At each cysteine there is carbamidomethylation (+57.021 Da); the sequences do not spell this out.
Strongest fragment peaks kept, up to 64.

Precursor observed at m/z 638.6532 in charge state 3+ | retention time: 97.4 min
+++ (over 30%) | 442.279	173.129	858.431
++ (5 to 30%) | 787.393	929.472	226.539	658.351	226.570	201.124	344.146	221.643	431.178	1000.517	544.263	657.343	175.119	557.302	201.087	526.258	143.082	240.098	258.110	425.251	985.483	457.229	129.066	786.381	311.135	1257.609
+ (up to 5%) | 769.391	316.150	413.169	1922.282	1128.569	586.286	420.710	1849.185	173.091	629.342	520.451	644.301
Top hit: SLDDLIEQAAAETDPAVR - 99%
Modifications: none
Matched intensity: 86%
Backbone bonds with an ion: 14 of 17
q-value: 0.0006
Stretches of unproven order: S1-L2, P15-V17
Interpreted peaks: 175.119: y1, 442.279: y4, 221.643: y4²⁺, 557.302: y5, 658.351: y6, 787.393: y7, 858.431: y8, 929.472: y9, 1000.517: y10, 1128.569: y11, 1257.609: y12, 201.124: b2, 316.150: b3, 431.178: b4, 544.263: b5, 657.343: b6, 786.381: b7, 985.483: b9, 425.251: y4-NH3, 769.391: y7-H2O, 420.710: y8-H2O²⁺, 413.169: b4-H2O, 526.258: b5-H2O, 173.129: a2, 143.082: int. AA, 173.091: int. AE-CO, 201.087: int. AE, 240.098: int. EQ-H2O, 258.110: int. EQ, 344.146: int. LDD, 457.229: int. LDDL

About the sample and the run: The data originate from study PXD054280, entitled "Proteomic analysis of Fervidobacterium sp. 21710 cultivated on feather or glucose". Experimental condition: organism: Fervidobacterium sp; strain: DSM 21710; genome: CP126500. For digestion, trypsin was used. Data were collected on Orbitrap Exploris 480.